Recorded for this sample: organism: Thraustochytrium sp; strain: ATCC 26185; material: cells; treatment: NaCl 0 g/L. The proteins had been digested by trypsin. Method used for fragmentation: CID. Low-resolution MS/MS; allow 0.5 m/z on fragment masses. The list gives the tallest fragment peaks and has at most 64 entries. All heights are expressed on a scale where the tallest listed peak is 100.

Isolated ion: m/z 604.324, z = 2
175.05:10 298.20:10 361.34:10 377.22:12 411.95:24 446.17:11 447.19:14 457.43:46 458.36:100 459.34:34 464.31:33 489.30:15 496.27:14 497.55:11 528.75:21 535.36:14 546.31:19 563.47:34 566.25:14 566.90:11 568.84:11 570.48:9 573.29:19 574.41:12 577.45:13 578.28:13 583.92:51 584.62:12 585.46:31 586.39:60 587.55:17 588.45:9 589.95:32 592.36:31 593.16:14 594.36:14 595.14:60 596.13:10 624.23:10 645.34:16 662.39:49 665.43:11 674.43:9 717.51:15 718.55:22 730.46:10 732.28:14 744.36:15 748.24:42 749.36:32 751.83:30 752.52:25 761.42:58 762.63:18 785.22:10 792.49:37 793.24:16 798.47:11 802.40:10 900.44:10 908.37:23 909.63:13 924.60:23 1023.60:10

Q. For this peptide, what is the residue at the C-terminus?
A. R = arginine.

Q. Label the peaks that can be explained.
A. 175.05 y1 | 377.22 y3 | 446.17 y4-H2O | 447.19 b4 | 464.31 y4 | 546.31 b5 | 563.47 y5 | 595.14 precursor-H2O^2 | 645.34 b6 | 662.39 y6 | 744.36 b7 or y7-NH3 | 761.42 y7 | 924.60 y8 | 1023.60 y9

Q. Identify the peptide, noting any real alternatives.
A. {"SPVYVVVSSDR": 0.99}